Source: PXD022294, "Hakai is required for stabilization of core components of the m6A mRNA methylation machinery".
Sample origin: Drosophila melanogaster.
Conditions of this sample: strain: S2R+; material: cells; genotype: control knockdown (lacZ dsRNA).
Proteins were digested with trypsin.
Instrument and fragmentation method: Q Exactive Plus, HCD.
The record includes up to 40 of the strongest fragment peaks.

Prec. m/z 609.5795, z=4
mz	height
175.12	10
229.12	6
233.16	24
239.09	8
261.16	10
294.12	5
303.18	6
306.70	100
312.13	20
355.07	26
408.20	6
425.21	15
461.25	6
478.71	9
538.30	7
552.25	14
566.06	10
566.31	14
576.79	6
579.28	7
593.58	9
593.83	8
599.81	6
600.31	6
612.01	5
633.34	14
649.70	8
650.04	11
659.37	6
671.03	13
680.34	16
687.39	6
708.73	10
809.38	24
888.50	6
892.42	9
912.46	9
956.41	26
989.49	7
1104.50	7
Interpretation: SSHLIVM[+15.9949]AATNRPNSIDPALRR
Match probability: 0.90
Modified residues: oxidation on M7; Mass error: +1.1 ppm; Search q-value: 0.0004; Residues the ladder does not order: M7-D17, P18-R21
Fragment annotation: [(175.12, "y1"), (229.12, "internal ID"), (294.12, "b3-H2O"), (306.70, "y5²⁺"), (312.13, "b3"), (425.21, "b4"), (538.30, "b5"), (566.06, "y20⁴⁺"), (566.31, "y20⁴⁺ iso1"), (593.58, "parent-CH4SO⁴⁺"), (593.83, "parent-CH4SO⁴⁺ iso1"), (600.31, "y16³⁺"), (633.34, "y17³⁺"), (671.03, "y18³⁺"), (708.73, "y19³⁺"), (912.46, "b17²⁺")]